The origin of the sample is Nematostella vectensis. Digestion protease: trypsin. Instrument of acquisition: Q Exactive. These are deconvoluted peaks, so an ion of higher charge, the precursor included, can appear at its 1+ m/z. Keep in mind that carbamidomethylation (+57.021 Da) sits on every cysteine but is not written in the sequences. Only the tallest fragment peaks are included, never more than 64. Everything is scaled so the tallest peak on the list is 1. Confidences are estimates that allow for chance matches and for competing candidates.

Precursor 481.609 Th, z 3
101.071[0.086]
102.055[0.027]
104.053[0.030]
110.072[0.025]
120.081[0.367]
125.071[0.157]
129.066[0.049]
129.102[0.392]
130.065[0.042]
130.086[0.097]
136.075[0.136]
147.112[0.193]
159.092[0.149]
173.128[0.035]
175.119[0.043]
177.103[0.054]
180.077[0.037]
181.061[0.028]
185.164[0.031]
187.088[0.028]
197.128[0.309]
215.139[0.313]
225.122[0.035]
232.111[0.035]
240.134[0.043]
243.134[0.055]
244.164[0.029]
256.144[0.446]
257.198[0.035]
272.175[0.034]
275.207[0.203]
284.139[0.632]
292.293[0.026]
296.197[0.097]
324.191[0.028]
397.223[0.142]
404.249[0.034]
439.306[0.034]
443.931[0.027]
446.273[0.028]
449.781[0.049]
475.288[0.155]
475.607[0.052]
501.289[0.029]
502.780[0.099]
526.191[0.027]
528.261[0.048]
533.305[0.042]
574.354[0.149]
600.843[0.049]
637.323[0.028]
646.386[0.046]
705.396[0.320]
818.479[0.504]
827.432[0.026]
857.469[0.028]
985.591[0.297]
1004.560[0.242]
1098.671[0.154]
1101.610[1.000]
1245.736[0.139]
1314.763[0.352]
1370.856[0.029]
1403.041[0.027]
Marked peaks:
1101.61: y9
284.14: internal-PW
818.48: y7
256.14: internal-PW-CO
129.10: y1-H2O
705.40: y6
215.14: a2
197.13: internal-VP
1004.56: y8
275.21: y2
147.11: y1
475.29: y4
159.09: imm. W
574.35: y5
397.22: internal-PWL
502.78: y8^2+
130.09: y1-NH3
243.13: b2
475.61: precursor-H2O^3+
600.84: y10^2+
528.26: internal-PWLM
225.12: b2-H2O
257.20: y2-H2O
404.25: y3
104.05: imm. M
324.19: b3-H2O
102.06: a1
Sequence: EIVPWLMVAEKK [0.99]
PTMs: none; Calculated monoisotopic mass: 1441.8003 Da; Intensity explained: 68%; Source protein: Uncharacterized protein (NEMVEDRAFT_v1g223229, A7T734); Order not shown by the fragments: E1-I2